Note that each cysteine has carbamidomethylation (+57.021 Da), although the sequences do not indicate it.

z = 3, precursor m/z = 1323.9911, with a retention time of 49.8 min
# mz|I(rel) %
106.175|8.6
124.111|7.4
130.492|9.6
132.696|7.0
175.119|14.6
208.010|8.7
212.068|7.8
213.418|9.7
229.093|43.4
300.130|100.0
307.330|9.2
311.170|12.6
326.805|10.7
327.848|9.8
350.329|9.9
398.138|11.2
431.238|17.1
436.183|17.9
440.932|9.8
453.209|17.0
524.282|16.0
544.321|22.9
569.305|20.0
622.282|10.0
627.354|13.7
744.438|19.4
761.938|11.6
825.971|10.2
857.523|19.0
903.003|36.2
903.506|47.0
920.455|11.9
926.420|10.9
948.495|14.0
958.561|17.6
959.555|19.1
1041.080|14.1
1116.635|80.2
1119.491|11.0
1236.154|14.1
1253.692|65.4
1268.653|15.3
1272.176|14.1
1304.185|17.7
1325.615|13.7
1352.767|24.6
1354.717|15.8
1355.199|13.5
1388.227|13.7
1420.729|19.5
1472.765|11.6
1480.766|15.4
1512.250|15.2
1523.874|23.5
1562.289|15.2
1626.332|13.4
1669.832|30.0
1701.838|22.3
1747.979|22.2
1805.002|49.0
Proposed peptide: NNALGVSQYGQM(ox)TAGSYMYIGPQGIVHGTTITVLNAAR
Probability correct: 0.65
Also possible: NNALGVSQYGQMTAGSYM(ox)YIGPQGIVHGTTITVLNAAR, probability 0.30
Positional isomers that this scan does not fully resolve.
Protein match: Urocanate hydratase (hutU, A0A2A6EE48)
Organism: Prevotella intermedia
Precursor neutral mass: 3968.951 Da
Interpreted peaks under the best match: b3+ = 300.130, y11+ = 1116.635, y12+ = 1253.692, y18+ = 1805.002, y18++ isotope = 903.506, b2+ = 229.093, y18++ = 903.003, y13+ = 1352.767, y5+ = 544.321, y17+ = 1747.979, b6+ = 569.305, y7+ = 744.438, y19++ = 959.555, y8+ = 857.523, internal SQYG = 436.183, y9+ = 958.561, y4+ = 431.238, b5-NH3+ = 453.209, y29++ = 1512.250, y1+ = 175.119, y20++ = 1041.080, y12++ = 627.354, y15++ = 761.938, y16++ = 825.971, b2-NH3+ = 212.068

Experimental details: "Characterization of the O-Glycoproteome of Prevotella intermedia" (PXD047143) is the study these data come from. The analysed material came from Prevotella intermedia ATCC 25611 = DSM 20706. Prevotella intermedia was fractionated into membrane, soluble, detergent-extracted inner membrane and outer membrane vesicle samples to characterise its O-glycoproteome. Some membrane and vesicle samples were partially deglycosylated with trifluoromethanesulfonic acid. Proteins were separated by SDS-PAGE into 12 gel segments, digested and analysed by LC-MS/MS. Conditions of this sample: strain: ATCC 25611. Digestion protease: trypsin. These spectra were measured on Orbitrap Fusion Lumos.